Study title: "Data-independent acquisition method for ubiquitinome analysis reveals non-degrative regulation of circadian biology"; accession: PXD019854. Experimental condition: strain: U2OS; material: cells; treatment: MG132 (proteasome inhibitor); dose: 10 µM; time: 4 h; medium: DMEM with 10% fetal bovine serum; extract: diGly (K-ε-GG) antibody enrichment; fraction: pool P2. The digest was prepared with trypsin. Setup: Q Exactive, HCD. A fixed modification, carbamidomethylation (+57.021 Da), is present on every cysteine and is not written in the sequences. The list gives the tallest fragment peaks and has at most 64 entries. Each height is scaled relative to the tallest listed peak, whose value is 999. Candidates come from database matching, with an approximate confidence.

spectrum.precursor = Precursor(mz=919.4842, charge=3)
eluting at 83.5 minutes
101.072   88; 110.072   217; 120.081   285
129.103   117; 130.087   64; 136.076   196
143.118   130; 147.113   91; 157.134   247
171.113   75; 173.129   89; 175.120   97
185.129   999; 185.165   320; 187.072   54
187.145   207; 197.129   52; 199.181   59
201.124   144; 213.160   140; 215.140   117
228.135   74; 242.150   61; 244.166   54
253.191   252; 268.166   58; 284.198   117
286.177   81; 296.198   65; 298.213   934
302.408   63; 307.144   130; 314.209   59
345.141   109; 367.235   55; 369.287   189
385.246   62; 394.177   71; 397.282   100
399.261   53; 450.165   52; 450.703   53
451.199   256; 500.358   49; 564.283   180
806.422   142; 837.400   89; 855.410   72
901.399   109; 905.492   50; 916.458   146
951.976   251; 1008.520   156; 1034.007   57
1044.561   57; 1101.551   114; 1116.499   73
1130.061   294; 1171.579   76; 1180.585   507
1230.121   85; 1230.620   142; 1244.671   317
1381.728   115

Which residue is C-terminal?
It is lysine (K).

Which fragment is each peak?
y1: 147.113
y2: 307.144
y3: 394.177
y4: 451.199
y5: 564.283
y6: 806.422
y7: 905.492
y10: 1244.671
y11: 1381.728
y15^2: 916.458
y16^2: 951.976
y17^2: 1008.520
y19^2: 1101.551
y20^2: 1130.061
y21^2: 1180.585
y22^2: 1230.121
b2: 185.129
b3: 298.213
b4: 397.282
y1-18: 129.103
y1-17: 130.087
y21-18^2: 1171.579
a2: 157.134
a4: 369.287
internal LG-28: 143.118
internal LG: 171.113
internal VT-28: 173.129
internal LV-28: 185.165
internal GE: 187.072
internal VT: 201.124
internal LV: 213.160
internal ALV: 284.198
internal LVT-18: 296.198
internal LVT: 314.209
internal TGGE: 345.141
internal ALVT: 385.246
Imm-H: 110.072
Imm-F: 120.081
y22^2 iso1: 1230.620

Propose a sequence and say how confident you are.
LALVTGGEIASTFDHPELVK[GG]LGSCK, confident, 99%

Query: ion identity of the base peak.
The ion at m/z 185.129 is b2, corresponding to the first 2 residues (LA), charge 1+.

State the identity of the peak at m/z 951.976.
It is y16^2 at m/z 951.976: the last 16 residues (ASTFDHPELVKLGSCK), charge 2+.